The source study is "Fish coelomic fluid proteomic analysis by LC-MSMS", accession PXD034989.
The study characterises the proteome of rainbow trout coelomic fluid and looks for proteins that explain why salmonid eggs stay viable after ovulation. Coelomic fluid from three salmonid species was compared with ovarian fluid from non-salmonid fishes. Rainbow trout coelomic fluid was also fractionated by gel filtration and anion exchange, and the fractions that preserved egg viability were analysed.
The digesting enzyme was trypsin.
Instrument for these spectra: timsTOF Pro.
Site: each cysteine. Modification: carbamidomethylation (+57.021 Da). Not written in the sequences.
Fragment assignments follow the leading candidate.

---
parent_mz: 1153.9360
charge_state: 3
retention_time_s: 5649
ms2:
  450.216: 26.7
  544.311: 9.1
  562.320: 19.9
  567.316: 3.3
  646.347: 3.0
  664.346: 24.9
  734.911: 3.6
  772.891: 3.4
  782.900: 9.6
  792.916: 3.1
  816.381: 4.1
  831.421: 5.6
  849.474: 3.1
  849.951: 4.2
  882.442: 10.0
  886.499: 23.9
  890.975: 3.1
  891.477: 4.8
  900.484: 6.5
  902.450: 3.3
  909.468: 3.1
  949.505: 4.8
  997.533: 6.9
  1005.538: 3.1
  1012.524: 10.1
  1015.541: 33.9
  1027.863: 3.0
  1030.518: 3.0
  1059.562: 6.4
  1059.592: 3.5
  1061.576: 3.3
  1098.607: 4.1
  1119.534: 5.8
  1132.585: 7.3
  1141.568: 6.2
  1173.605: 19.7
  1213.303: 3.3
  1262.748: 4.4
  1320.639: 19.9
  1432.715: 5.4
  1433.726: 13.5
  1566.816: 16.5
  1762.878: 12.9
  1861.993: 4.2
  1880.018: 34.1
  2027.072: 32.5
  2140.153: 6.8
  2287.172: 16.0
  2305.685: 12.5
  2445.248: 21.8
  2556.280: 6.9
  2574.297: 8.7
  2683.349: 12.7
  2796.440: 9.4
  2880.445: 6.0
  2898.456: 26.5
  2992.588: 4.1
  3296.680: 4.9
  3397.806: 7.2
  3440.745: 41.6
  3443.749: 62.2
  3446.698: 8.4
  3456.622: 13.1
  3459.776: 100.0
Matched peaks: 3459.776: parent+; 1880.018: b18-H2O+; 1015.541: b9+; 2027.072: b19+; 450.216: y4+; 2898.456: y27+; 664.346: y6+; 886.499: b8+; 2445.248: y23+; 562.320: b5+; 1320.639: y12+; 1173.605: y11+; 1566.816: b15-H2O+; 2287.172: b21+; 1433.726: y13+; 1762.878: y16+; 2683.349: b25+; 2796.440: b26+; 544.311: b5-H2O+; 2574.297: y24+; 997.533: b9-H2O+; 2556.280: y24-H2O+; 2140.153: b20+; 1059.562: y10+; 2880.445: b27-NH3+; 831.421: y15++; 3296.680: b31-NH3+
Call: IFSLTPNLEPLSQSGITVEIM[+15.9949]NPQGITISSEK
Estimated probability: 0.90
Bond coverage: 12 of 31
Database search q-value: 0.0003
Protein match: Complement C3-like (LOC113097363, A0A6P6PBH0)
Position in protein: 150-181
Observed mass: 3458.786 Da
Order not fixed by the main ion series: I1-T5, P6-L8, P10-I16, V18-E19, P23-G25, T27-I28, S29-K32